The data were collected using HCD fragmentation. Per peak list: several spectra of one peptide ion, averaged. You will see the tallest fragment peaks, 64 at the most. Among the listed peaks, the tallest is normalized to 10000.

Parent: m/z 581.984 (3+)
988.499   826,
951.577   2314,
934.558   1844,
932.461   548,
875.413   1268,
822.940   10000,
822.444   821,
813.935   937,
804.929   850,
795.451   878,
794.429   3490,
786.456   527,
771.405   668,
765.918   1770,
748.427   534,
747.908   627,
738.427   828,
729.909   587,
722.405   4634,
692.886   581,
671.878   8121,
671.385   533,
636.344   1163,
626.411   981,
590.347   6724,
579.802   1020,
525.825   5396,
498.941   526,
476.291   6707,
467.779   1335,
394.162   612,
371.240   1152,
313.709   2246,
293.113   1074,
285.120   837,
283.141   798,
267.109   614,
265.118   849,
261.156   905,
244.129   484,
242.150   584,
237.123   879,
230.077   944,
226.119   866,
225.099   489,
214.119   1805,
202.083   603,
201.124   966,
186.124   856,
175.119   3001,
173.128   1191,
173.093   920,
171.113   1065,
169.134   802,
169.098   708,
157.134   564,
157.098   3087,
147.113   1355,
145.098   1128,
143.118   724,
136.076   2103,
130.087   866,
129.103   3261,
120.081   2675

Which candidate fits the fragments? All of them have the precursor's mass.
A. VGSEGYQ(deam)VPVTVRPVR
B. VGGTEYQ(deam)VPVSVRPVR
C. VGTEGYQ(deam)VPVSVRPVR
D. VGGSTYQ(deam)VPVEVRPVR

D, sequence VGGSTYQ(deam)VPVEVRPVR. b and y ions with a match: 9 for A, 11 for B, 9 for C and 16 for D.

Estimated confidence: very high
Labelled peaks: 175.12 (y1), 371.24 (y3), 186.12 (y3++), 626.41 (y5), 313.71 (y5++), 951.58 (y8), 476.29 (y8++), 525.83 (y9++), 590.35 (y10++), 671.88 (y11++), 722.41 (y12++), 765.92 (y13++), 794.43 (y14++), 822.94 (y15++), 157.10 (b2), 214.12 (b3), 738.43 (y6-NH3), 467.78 (y8-NH3++), 813.94 (y15-H2O++), 283.14 (b4-H2O), 129.10 (a2), 202.08 (GGS internal), 237.12 (TY-CO internal), 265.12 (TY internal), 293.11 (YQ(deam) internal), 394.16 (TYQ(deam) internal), 136.08 (immonium Y)